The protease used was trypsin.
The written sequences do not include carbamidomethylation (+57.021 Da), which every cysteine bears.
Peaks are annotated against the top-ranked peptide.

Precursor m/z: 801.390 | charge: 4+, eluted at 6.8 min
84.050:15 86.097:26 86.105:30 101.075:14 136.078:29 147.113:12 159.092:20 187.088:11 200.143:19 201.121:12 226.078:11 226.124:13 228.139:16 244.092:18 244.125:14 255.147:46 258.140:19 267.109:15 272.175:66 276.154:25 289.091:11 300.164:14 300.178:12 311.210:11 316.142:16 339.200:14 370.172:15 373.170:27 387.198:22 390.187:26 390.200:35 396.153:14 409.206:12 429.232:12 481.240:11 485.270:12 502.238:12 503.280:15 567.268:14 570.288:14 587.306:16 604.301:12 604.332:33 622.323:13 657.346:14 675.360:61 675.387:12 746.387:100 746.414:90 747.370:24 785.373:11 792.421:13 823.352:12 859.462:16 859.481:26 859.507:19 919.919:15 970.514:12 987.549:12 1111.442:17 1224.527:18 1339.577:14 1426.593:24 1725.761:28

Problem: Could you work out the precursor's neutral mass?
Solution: In daltons, 3201.531, from (m/z − 1.00728) × 4.

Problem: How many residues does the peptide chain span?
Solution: 27 amino acid residues.

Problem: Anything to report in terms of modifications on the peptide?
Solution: Nope.

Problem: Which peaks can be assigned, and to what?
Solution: 147.113 = y1 +K | 276.154 = y2 +E | 390.200 = y3 +N | 503.280 = y4 +I | 604.332 = y5 +T | 675.360 = y6 +A | 746.414 = y7 +A | 859.481 = y8 +I | 987.549 = y9 +Q | 387.198 = b3 +WLS | 502.238 = b4 +D | 1725.761 = b14 | 919.919 = b15²⁺ +I | 258.140 = y2-H2O | 373.170 = y3-NH3 | 187.088 = y3-NH3²⁺ | 485.270 = y4-H2O | 587.306 = y5-NH3 | 657.346 = y6-H2O | 970.514 = y9-NH3 | 272.175 = a2 | 244.092 = int(NE) | 267.109 = int(EH) | 396.153 = int(EHE) | 429.232 = int(LSDL) | 86.097 = L/I immonium | 136.078 = Y immonium | 159.092 = W immonium

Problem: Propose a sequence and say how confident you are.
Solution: WLSDLCQEQGIEHEIIYTQIAATINEK [99%]

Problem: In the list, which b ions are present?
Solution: b3, b4, b14 and b15.